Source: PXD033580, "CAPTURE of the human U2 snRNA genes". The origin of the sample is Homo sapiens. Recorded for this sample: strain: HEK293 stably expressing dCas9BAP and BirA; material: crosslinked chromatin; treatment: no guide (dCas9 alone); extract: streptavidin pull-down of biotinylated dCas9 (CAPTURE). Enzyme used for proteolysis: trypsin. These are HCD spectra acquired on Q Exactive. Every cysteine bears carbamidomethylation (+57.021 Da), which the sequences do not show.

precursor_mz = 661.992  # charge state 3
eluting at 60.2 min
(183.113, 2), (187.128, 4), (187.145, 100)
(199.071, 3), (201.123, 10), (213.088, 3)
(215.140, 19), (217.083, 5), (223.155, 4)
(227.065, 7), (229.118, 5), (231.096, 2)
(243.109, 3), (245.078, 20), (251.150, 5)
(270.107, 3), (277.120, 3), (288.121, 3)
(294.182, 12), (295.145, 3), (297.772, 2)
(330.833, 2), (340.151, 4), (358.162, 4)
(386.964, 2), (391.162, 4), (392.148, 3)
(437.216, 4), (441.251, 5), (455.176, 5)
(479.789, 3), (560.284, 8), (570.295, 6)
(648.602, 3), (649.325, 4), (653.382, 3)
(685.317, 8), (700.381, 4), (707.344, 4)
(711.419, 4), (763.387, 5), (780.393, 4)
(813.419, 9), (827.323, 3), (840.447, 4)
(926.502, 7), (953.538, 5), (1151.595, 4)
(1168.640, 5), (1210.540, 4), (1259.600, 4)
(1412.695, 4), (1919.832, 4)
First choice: TIEDLDENQLKDEFFK
Confidence: firm, 99%
Other candidates: none found
Mods: none | Theoretical neutral mass: 1982.9473 Da | Cleavages seen: 9 of 15 | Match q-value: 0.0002 | Taxon: Homo sapiens | Measured neutral mass: 1982.954 Da
Marked peaks: y2 (294.182) | y3 (441.251) | y4 (570.295) | y5 (685.317) | y6 (813.419) | y7 (926.502) | y10++ (649.325) | y12++ (763.387) | b2 (215.140) | a2 (187.145) | int(DL-CO) (201.123) | int(ED-CO) (217.083) | int(ED-H2O) (227.065) | int(DL) (229.118) | int(NQ) (243.109) | int(ED) (245.078) | int(EF) (277.120) | int(FF) (295.145) | int(IED-H2O) (340.151) | int(IED) (358.162) | int(DEF) (392.148)